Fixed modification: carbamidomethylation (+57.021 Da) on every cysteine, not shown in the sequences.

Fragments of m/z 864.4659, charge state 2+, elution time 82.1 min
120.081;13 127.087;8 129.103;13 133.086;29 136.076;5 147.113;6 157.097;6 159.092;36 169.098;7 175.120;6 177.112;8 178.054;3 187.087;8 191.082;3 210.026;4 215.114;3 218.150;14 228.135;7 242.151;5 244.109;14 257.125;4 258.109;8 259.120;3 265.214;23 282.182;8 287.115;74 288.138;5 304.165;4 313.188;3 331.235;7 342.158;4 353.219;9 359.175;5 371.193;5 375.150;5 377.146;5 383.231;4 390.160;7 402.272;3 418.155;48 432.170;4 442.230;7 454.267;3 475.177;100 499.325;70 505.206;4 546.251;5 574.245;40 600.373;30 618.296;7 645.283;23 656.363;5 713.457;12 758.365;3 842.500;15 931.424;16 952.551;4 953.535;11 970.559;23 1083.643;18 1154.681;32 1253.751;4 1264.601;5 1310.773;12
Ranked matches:
* [Carbamyl]-GWMGVAIQEITPALAK - 90%
Elemental formula: C78H126N20O22S
Explained intensity: 79%
Cleavages seen: 14 of 15
Species: Candidatus Nitrospira
Order not fixed by the main ion series: G1-W2
Assigned peaks:
  475.177 b4
  287.115 b2
  499.325 y5
  418.155 b3
  574.245 b5
  159.092 Imm-W
  1154.681 y11
  600.373 y6
  645.283 b6
  970.559 y9
  1083.643 y10
  842.500 y8
  218.150 y2
  129.103 y1-H2O
  713.457 y7
  1310.773 y13
  953.535 y9-NH3
  353.219 int PALA
  282.182 int PAL
  258.109 int QE
  442.230 int AIQE
  331.235 y3
  169.098 int PA
  228.135 int GVA
  390.160 a3
  157.097 int GV
  147.113 y1
  359.175 int MGVA
  242.151 int IQ
  288.138 int MGV
  371.193 int IQE
  375.150 int WMG
  546.251 a5
  952.551 y9-H2O
  1253.751 y12
  383.231 int ITPA
  313.188 int AIQ
  259.120 a2
  758.365 b7
  402.272 y4

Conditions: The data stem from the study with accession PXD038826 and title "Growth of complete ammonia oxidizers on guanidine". The sample was prepared from Candidatus Nitrospira inopinata. The protease used was trypsin. The measurements used Q Exactive HF as the mass spectrometer and HCD for fragmentation.